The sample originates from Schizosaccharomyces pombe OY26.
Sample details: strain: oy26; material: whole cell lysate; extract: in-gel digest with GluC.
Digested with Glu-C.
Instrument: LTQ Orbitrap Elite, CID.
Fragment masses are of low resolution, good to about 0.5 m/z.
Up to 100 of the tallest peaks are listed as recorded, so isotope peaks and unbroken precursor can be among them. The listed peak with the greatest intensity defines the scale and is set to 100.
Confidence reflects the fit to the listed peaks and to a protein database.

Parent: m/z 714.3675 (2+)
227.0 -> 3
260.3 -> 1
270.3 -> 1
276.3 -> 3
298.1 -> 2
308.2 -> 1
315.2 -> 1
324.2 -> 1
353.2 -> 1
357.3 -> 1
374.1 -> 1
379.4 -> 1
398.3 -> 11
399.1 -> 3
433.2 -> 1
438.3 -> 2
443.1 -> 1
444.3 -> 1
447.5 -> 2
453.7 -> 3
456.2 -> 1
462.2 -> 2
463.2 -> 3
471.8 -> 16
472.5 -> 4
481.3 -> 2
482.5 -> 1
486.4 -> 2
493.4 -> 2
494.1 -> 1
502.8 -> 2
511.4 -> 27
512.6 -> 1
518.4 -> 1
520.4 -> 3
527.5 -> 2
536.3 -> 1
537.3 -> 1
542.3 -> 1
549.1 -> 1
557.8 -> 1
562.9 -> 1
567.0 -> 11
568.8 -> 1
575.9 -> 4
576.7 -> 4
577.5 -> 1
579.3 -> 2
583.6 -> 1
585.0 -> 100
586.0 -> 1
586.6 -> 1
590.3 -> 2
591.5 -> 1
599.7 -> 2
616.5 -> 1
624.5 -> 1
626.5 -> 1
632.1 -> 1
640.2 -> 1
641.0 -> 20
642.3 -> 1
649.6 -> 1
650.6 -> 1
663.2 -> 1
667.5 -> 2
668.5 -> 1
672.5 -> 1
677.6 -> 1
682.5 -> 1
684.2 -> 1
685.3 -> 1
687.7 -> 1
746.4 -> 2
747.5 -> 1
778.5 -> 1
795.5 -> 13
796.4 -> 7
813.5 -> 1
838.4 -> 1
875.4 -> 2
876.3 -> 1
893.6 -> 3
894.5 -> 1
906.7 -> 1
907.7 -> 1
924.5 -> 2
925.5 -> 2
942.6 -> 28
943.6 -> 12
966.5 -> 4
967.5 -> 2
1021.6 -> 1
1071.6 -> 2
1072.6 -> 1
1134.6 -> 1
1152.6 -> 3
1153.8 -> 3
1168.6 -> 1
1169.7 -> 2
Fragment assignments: 276.3 y2 | 471.8 y7(2+) | 486.4 b5 | 575.9 y9-H2O(2+) | 585.0 y9(2+) | 641.0 b11(2+) | 746.4 y5 | 747.5 y5+i | 925.5 y7-NH3 | 942.6 y7 | 943.6 y7+i | 966.5 b9 | 967.5 b9+i | 1071.6 y8 | 1072.6 y8+i | 1152.6 b10
Top candidate: SGDPEPVRKWKE
How sure: confident, 99%
Modifications: none
Elemental formula: C63H98N18O20
Monoisotopic mass: 1426.7205 Da
Precursor mass error: -0.0 ppm
Intensity explained: 53%
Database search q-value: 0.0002
Source protein: Clathrin light chain (clc1, Q9USP6)
Protein positions: 103-114
Protein's organism: Schizosaccharomyces pombe